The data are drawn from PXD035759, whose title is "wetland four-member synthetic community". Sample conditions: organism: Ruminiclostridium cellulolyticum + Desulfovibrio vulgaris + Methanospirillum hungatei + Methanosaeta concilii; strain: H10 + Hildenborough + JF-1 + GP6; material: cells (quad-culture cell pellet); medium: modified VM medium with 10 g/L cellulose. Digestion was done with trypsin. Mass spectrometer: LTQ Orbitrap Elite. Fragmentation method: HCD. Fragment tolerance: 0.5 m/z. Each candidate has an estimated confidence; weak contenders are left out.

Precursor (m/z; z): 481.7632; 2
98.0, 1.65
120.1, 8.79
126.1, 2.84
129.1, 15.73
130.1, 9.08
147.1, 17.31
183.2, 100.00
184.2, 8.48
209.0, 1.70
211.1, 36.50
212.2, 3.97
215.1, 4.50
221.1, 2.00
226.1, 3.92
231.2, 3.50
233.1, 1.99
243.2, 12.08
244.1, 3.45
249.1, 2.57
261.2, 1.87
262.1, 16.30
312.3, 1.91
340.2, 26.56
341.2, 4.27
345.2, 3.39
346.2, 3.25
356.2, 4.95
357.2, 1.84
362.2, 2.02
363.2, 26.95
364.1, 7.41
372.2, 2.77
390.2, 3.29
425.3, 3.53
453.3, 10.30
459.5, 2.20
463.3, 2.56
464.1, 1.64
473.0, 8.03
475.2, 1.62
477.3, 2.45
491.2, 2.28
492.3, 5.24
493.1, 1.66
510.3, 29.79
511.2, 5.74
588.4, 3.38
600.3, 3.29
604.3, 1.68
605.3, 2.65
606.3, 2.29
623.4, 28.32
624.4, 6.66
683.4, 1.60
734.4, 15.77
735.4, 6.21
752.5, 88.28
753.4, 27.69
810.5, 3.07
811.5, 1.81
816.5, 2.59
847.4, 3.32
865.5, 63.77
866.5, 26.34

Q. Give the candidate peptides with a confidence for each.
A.
1) PLEIFTDK: 99%

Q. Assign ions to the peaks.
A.
- y1 +K, 147.1
- y2 +D, 262.1
- y3 +T, 363.2
- y4 +F, 510.3
- y5 +I, 623.4
- y6 +E, 752.5
- y7 +L, 865.5
- b2 +PL, 211.1
- b3 +E, 340.2
- b4 +I, 453.3
- b5 +F, 600.3
- b7 +TD, 816.5
- y1-H2O, 129.1
- y3-H2O, 345.2
- y4-H2O, 492.3
- y5-H2O, 605.3
- y6-H2O, 734.4
- y7-H2O, 847.4
- b6-H2O, 683.4
- a2, 183.2
- a4, 425.3
- prec-H2O^2, 473.0
- Imm-F, 120.1
- y3 isotope, 364.1
- y4-H2O isotope, 493.1
- y4 isotope, 511.2
- y5 isotope, 624.4
- y6 isotope, 753.4
- y7 isotope, 866.5

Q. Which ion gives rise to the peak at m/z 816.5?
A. The ion at m/z 816.5 is b7, corresponding to the first 7 residues (PLEIFTD), charge 1+.